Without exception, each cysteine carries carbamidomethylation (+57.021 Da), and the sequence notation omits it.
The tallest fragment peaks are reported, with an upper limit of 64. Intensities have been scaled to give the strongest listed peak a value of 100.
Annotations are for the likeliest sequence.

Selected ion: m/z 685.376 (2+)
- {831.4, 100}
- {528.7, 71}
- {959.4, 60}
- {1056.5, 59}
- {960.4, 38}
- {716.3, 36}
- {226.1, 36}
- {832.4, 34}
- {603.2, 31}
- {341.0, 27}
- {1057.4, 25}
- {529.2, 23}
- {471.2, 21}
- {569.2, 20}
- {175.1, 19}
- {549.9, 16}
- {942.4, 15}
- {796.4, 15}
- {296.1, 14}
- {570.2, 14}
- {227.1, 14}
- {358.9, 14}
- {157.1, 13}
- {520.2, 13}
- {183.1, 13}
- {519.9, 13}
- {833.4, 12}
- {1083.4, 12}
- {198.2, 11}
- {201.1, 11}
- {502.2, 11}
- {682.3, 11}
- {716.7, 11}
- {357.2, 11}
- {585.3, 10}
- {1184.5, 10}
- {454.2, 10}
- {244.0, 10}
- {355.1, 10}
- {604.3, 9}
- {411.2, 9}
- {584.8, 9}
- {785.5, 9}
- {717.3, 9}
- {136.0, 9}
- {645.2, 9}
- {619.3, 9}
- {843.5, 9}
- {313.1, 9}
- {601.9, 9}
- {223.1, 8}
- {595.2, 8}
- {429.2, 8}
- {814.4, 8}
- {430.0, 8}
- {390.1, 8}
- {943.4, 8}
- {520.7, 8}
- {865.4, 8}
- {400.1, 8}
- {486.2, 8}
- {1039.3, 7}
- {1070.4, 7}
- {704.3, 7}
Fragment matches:
175.1: y1 +R
502.2: y4 +QAQ
603.2: y5 +T
716.3: y6 +L
358.9: y6^2+
831.4: y7 +N[+0.9840]
959.4: y8 +Q
1056.5: y9 +P
528.7: y9^2+
201.1: b2 +VT
411.2: b4 +LP
157.1: y1-18
357.2: y3-17
814.4: y7-17
942.4: y8-17
183.1: b2-18
296.1: b3-18
585.3: y5-18 or y10^2+
604.3: y5 isotope
832.4: y7 isotope
943.4: y8-17 isotope
960.4: y8 isotope
1057.4: y9 isotope
Sequence: VTLPQN[+0.9840]LTQAQR (prob. 0.95)
Molecular formula: C58H100N18O20 | Calculated mass: 1368.7361 Da | Matched intensity: 56% | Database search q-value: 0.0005 | Protein's organism: Trichodesmium erythraeum | Precursor neutral mass: 1368.737 Da | Residues whose order the peaks leave open: V1-T2, Q9-Q11

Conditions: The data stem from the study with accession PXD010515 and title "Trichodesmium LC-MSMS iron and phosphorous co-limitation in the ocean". Origin (species): Trichodesmium erythraeum IMS101. Recorded for this sample: strain: IMS101. Digest: trypsin. Which instrument? Orbitrap Fusion. MS2 resolution: low (0.5 m/z tolerance).